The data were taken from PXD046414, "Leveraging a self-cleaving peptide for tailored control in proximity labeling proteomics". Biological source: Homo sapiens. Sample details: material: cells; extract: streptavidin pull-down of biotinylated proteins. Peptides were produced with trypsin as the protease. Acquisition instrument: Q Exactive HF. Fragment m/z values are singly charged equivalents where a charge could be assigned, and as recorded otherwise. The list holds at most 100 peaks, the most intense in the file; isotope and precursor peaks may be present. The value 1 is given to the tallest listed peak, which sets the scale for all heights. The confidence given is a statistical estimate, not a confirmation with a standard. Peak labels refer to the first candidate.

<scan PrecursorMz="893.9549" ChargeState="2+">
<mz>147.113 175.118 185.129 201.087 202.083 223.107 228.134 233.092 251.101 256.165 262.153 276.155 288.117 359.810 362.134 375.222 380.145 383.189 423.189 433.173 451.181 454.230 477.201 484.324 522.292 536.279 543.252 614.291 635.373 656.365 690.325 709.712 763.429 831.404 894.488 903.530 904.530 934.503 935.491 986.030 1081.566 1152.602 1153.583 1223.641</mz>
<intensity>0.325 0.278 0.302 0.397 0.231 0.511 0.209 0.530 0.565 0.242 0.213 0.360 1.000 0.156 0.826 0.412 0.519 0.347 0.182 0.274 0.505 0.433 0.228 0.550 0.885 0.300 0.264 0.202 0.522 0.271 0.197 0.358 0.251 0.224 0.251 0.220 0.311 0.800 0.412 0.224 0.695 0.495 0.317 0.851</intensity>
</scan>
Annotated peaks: 147.113 y1, 185.129 int AL, 201.087 int EA, 223.107 a2, 233.092 b2-H2O, 251.101 b2, 256.165 int ALA, 276.155 y2, 288.117 int SEA, 362.134 b3-H2O, 375.222 y3, 380.145 b3, 423.189 a4, 433.173 b4-H2O, 451.181 b4, 522.292 y4, 635.373 y5, 763.429 y7, 934.503 y9, 1081.566 y10, 1152.602 y11, 1223.641 y12
Best match: YSEALAAFGNGALFVEK - 99%
PTMs: none | Chemical formula: C83H123N19O25 | Calculated mass: 1785.8938 Da | Error: +0.8 ppm | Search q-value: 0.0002 | From protein: Pyruvate carboxylase, mitochondrial (PC, P11498) | Residues: 221-237 | Cleavage: one end was not made by the enzyme